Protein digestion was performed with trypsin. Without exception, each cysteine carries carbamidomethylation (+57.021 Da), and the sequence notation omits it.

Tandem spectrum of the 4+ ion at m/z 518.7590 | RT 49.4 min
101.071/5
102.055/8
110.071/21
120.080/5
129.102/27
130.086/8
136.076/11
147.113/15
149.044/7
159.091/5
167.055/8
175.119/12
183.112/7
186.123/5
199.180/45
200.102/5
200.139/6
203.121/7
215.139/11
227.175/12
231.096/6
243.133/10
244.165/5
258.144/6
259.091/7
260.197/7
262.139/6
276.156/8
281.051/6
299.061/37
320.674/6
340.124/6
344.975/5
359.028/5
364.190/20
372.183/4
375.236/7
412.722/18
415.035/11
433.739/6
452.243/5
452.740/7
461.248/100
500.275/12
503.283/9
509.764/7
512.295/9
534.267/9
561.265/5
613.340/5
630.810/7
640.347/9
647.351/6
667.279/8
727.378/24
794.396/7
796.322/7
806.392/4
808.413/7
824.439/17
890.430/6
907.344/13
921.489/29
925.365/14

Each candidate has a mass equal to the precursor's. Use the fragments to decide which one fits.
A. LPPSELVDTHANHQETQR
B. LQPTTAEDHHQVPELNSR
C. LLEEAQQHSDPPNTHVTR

Candidate C. Counting the matched b and y ions gives 1 for A, 1 for B and 12 for C.

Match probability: 99%
Explained peaks: 461.248 y8++; 199.180 a2; 921.489 y8; 727.378 y6; 110.071 H immonium; 412.722 y7++; 824.439 y7; 175.119 y1; 227.175 b2; 243.133 y6+++; 512.295 y4; 102.055 E immonium; 375.236 y3; 259.091 int(EE); 509.764 y9-H2O++; 452.740 y8-NH3++; 630.810 y11++; 231.096 int(EE-CO); 340.124 int(HSD); 890.430 b16-NH3++; 613.340 y5; 200.102 int(AQ); 101.071 Q immonium; 452.243 y8-H2O++